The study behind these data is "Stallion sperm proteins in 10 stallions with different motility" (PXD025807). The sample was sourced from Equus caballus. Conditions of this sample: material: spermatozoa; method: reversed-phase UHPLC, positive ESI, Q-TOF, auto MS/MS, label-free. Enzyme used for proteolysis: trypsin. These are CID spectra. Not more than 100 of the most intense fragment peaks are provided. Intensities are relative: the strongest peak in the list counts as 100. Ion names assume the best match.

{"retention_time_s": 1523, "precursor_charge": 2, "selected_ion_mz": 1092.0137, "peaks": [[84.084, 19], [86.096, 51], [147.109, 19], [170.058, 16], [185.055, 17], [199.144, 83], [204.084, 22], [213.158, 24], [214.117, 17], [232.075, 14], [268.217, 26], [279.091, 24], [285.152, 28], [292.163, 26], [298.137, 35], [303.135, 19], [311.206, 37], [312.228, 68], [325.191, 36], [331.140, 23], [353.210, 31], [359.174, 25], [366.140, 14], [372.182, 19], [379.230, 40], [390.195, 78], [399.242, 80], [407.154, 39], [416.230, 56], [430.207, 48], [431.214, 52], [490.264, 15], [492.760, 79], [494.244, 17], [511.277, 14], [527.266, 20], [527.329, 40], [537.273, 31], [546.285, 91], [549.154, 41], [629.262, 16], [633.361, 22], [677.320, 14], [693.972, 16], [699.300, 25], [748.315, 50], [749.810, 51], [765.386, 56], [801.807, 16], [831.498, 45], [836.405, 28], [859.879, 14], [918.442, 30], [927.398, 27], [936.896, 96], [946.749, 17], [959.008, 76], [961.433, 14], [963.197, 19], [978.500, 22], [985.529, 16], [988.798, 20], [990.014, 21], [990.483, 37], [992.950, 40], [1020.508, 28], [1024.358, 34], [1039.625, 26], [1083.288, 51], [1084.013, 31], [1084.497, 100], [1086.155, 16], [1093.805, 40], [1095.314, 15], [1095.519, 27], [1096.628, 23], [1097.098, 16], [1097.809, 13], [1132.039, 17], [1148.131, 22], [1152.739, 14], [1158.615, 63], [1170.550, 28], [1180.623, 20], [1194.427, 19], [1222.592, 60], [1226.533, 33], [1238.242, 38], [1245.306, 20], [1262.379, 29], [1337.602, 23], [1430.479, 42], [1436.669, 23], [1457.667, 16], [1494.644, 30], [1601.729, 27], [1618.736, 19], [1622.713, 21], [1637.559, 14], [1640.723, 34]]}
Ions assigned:
- 86.096: L/I immonium
- 147.109: y1
- 199.144: b2
- 312.228: b3
- 372.182: y3-H2O
- 390.195: y3
- 546.285: y5
- 677.320: y6
- 927.398: y17-H2O 2+
- 961.433: b9
- 992.950: y18 2+
- 1222.592: y11
- 1622.713: y15-H2O
- 1640.723: y15
Sequence: VVIC(+57.02)APSPDAPMFVMGVNEK and a sodium ion in place of a proton (+21.982 Da), position not fixed by the fragments, probability 40%
Measured neutral mass: 2182.013 Da